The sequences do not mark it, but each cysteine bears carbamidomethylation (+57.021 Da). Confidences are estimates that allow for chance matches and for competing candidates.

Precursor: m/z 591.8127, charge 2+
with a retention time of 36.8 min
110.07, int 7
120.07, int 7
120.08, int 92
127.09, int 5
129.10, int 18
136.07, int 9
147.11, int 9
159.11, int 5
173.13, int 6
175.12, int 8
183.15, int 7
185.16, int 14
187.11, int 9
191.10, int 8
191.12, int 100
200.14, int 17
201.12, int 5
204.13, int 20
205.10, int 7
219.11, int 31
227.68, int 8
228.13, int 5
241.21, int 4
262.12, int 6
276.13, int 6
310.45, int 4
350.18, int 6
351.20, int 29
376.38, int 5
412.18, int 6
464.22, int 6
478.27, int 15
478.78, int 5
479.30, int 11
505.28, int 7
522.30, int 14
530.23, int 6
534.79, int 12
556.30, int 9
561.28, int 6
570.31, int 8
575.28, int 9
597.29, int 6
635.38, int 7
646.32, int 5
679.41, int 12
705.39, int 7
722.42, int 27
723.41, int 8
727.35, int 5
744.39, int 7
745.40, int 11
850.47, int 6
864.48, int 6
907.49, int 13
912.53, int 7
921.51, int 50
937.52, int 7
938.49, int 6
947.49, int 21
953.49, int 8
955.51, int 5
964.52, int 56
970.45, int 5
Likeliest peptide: AFGGQSLK(carb)FGK
Confidence: 90%
Molecular formula: C54H83N15O15
Calculated mass: 1181.6193 Da
Precursor error: -7.1 ppm
Cleavages seen: 10 of 10
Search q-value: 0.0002
From protein: Succinate dehydrogenase [ubiquinone] flavoprotein subunit, mitochondrial (SDHA, P31040)
Protein positions: 172-182
Species: Homo sapiens
Labelled peaks: 120.08 = imm(F); 129.10 = y1-H2O; 147.11 = y1; 173.13 = int SL-CO; 187.11 = y2-NH3; 191.12 = a2; 201.12 = int SL; 204.13 = y2; 205.10 = int FG; 219.11 = b2; 262.12 = int FGG; 276.13 = b3; 351.20 = y3; 505.28 = y4-NH3; 522.30 = y4; 530.23 = b6-H2O; 556.30 = y10++; 635.38 = y5; 705.39 = y6-NH3; 722.42 = y6; 850.47 = y7; 907.49 = y8; 947.49 = y9-NH3; 964.52 = y9

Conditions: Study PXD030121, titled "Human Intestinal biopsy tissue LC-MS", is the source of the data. Sample species: Homo sapiens. The digestion used trypsin. The measurements used Orbitrap Exploris 480 as the mass spectrometer and HCD for fragmentation.